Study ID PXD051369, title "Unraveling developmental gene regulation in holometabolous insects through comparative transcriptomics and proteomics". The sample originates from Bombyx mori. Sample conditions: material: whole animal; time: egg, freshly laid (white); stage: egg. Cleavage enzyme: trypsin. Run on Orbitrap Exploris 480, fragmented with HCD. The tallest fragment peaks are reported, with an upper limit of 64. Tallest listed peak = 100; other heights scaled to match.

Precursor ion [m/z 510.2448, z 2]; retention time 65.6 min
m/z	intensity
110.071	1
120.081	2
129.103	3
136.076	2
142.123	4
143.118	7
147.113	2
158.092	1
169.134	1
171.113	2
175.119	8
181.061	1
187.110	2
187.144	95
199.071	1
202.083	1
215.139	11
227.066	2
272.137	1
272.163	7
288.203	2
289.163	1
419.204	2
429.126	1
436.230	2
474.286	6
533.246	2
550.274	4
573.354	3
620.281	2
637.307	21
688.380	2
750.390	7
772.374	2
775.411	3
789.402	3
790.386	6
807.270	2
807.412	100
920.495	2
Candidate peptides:
1) EDSDVWLR (confidence 0.90)
Molecular formula: C44H66N12O16; Calculated monoisotopic mass: 1018.4720 Da; Precursor mass error: +3.0 ppm; Intensity explained: 9%; Cleavages seen: 6 of 7; Source protein: Cholesterol side-chain cleavage enzyme, mitochondrial (CYP315A1, L0N747); Protein positions: 151-158; Species: Bombyx mori; Measured neutral mass: 1018.475 Da
Fragment assignments: [(158.092, "y1-NH3"), (175.119, "y1"), (227.066, "b2-H2O"), (288.203, "y2"), (429.126, "b4-H2O"), (474.286, "y3"), (573.354, "y4"), (688.380, "y5"), (775.411, "y6")]